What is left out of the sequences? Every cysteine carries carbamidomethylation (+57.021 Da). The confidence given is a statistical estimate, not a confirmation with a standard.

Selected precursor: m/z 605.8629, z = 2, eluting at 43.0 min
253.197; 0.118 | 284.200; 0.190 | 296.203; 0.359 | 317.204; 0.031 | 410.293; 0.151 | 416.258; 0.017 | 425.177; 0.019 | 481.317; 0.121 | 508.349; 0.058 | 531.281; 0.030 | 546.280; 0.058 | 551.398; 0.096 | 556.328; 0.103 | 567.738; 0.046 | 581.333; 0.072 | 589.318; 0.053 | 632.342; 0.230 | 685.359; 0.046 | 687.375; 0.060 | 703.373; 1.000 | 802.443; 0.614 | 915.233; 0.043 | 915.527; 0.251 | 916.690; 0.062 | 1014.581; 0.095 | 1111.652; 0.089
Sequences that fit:
#1 VPVLVATDVAAR (99%)
PTMs: none | Elemental formula: C54H95N15O16 | Share of listed intensity explained: 63% | Bond coverage: 8 of 11 | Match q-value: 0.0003 | Measured neutral mass: 1209.711 Da | Order taken from the database: V9-R12
Annotation: 416.258 [y4], 508.349 [b5], 531.281 [y5], 556.328 [y11(2+)], 632.342 [y6], 685.359 [y7-18], 703.373 [y7], 802.443 [y8], 915.527 [y9], 1014.581 [y10], 1111.652 [y11]

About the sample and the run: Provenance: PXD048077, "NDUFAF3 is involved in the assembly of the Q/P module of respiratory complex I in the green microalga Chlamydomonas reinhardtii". Material from Chlamydomonas reinhardtii was analysed. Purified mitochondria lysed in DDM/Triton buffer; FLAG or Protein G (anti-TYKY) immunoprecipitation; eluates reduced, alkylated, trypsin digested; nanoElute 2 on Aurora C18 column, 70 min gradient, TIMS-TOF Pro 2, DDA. Experimental condition: material: purified mitochondria; extract: immunoprecipitation eluate. The digest was prepared with trypsin. Mass spectrometer: Q Exactive.